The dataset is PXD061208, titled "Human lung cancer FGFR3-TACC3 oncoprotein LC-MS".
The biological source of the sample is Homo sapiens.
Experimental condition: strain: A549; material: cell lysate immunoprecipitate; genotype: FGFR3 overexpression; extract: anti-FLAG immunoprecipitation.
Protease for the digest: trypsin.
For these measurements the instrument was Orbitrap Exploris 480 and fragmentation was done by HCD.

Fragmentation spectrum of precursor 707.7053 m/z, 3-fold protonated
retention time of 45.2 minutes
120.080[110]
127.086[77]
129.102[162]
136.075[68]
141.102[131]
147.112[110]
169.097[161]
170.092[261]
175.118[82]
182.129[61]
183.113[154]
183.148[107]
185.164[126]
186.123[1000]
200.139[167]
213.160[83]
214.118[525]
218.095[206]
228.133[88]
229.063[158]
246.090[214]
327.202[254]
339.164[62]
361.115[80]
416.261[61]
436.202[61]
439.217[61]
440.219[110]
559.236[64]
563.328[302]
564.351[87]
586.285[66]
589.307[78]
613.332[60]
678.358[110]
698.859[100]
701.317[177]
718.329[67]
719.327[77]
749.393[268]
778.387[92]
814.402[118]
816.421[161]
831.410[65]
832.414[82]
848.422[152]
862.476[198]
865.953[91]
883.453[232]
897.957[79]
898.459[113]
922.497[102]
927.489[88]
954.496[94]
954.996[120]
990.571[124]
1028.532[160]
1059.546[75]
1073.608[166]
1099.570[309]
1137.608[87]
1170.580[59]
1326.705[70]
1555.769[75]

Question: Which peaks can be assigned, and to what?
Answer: immonium F (120.080), y1 (175.118), a2 (186.123), b2 (214.118), b3 (327.202), y4 (416.261), y5 (563.328), y6 (678.358), y7 (749.393), y15-CH4SO^2 (816.421), y15^2 (848.422), y8 (862.476), y16-CH4SO^2 (865.953), y16^2 (897.957), y16^2 iso1 (898.459), y17-CH4SO^2 (922.497), y17^2 (954.496), y17^2 iso1 (954.996), y9 (990.571), y10-CH4SO (1073.608), y10 (1137.608)

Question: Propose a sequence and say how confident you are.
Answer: NVLVTEDNVM(+15.99)KIADFGLAR
Confidence in the match: very strong
Lower-ranked matches: none in contention

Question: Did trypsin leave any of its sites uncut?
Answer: Yes; the enzyme missed 1, after K11.

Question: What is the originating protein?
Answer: Fibroblast growth factor receptor 3 (FGFR3, P22607), residues 622 to 640 (shared; other genes: 2).